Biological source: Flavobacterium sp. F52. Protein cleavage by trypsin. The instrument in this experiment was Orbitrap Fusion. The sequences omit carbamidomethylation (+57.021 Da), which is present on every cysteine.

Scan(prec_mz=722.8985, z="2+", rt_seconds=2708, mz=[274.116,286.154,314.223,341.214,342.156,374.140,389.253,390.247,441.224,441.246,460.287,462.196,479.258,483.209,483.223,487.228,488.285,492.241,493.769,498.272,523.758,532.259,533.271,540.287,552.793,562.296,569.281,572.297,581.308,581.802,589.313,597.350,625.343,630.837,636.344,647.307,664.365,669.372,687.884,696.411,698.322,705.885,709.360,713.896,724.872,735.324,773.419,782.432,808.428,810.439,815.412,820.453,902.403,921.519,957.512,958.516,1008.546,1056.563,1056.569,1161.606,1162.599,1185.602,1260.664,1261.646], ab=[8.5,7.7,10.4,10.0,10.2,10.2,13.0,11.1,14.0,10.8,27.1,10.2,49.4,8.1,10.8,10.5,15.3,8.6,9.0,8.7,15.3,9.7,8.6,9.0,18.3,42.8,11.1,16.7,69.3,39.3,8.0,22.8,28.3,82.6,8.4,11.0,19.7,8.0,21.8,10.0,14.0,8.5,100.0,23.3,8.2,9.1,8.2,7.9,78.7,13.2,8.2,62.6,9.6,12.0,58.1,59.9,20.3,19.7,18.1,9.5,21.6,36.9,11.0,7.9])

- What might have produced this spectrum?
  #1 ALVGFHVGGFAEIK	99%

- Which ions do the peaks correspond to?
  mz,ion
341.214,b4
342.156,internal GFH
441.224,internal VGFH
460.287,a5
479.258,y9(2+)
488.285,b5
552.793,y10(2+)
572.297,y11-18(2+)
581.308,y11(2+)
597.350,a6
625.343,b6
630.837,y12(2+)
664.365,y6
713.896,precursor-18(2+)
820.453,y8
957.512,y9
958.516,y9 iso1
1056.563,b11
1161.606,y11
1185.602,b12
1260.664,y12

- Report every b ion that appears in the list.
  b4, b5, b6, b11 and b12.

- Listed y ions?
  y6, y8, y9, y10, y11 and y12.

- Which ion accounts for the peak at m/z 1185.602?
  m/z 1185.602 is identified as b12, representing the first 12 residues (ALVGFHVGGFAE), charge 1+.

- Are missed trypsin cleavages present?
  Zero missed sites.